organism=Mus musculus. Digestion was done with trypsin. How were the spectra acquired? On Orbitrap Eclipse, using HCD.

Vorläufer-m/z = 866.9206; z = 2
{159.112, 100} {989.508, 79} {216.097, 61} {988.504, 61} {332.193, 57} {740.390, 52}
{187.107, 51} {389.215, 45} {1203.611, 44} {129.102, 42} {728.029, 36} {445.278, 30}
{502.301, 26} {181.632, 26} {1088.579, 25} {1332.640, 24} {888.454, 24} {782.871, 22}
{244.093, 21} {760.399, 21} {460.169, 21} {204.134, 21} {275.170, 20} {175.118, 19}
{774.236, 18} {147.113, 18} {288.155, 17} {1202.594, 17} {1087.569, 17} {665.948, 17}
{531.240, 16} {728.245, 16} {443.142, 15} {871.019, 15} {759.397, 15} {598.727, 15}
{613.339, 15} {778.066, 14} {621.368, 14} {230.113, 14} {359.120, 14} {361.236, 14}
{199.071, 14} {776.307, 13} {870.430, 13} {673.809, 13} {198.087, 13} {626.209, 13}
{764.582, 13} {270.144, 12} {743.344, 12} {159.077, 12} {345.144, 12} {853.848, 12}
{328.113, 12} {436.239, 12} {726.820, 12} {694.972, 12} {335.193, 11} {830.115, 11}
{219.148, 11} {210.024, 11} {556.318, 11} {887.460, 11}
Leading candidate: SVTNEDVTQE(+57.02)QLGGAK
Posterior probability: 70%
Next best: nothing close
Observed mass: 1731.827 Da
Peaks accounted for: y1-H2O at 129.10 | y1 at 147.11 | a2 at 159.11 | b2 at 187.11 | b3-H2O at 270.14 | y3 at 275.17 | b3 at 288.16 | y4 at 332.19 | internal NED at 359.12 | y5 at 445.28 | internal TNED at 460.17 | b5 at 531.24 | y7 at 759.40 | y8-NH3 at 870.43 | y8 at 887.46 | y9 at 988.50 | y10 at 1087.57 | y11 at 1202.59